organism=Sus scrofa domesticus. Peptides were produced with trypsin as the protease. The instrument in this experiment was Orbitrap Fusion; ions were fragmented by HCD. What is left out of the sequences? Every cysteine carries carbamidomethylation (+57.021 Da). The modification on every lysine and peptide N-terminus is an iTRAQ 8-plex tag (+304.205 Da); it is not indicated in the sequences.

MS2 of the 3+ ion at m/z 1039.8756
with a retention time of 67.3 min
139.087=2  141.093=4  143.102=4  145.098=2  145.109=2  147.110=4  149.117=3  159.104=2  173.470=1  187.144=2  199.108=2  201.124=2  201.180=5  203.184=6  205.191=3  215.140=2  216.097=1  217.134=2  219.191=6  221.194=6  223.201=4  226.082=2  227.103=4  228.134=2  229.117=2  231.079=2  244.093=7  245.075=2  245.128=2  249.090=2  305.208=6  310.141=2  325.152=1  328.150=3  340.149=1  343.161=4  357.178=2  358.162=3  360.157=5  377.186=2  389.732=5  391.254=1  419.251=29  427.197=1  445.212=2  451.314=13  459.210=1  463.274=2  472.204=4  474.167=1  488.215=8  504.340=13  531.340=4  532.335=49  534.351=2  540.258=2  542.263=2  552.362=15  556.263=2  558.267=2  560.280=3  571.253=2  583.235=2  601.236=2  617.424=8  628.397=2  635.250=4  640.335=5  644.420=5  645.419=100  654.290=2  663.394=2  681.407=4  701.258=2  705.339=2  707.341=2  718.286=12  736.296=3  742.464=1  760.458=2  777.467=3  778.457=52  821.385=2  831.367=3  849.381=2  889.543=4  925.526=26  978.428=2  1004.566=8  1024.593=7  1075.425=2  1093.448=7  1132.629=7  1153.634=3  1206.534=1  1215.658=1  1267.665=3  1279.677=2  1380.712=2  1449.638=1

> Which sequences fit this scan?
NIIPFDQM[Oxidation]TIEDLNEVFPETK (confidence 99%)

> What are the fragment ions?
187.14 int TI-CO, 199.11 int PE-CO, 201.12 int DL-CO, 215.14 int TI, 216.10 int DQ-CO, 217.13 int PF-CO, 227.10 int PE, 228.13 int LN, 229.12 int DL, 231.08 int M[Oxidation]T-H2O, 244.09 int DQ, 245.08 int ED, 245.13 int PF, 249.09 int M[Oxidation]T, 310.14 int PET-H2O, 328.15 int PET, 340.15 int IED-H2O, 343.16 int DLN, 357.18 int LNE, 358.16 int IED, 389.73 y4++, 391.25 a1, 419.25 b1, 451.31 y1, 463.27 y5++, 472.20 int EDLN, 488.22 int PFDQ, 504.34 a2, 532.34 b2, 534.35 y2-H2O, 552.36 y2, 617.42 a3, 628.40 b3-NH3, 635.25 int PFDQM[Oxidation], 645.42 b3, 663.39 y3-H2O, 681.41 y3, 736.30 int PFDQM[Oxidation]T, 742.46 b4, 760.46 y4-H2O, 778.46 y4, 889.54 b5, 925.53 y5, 1004.57 b6, 1024.59 y6, 1132.63 b7, 1153.63 y7, 1215.66 b8-CH4SO, 1267.67 y8, 1279.68 b8, 1380.71 b9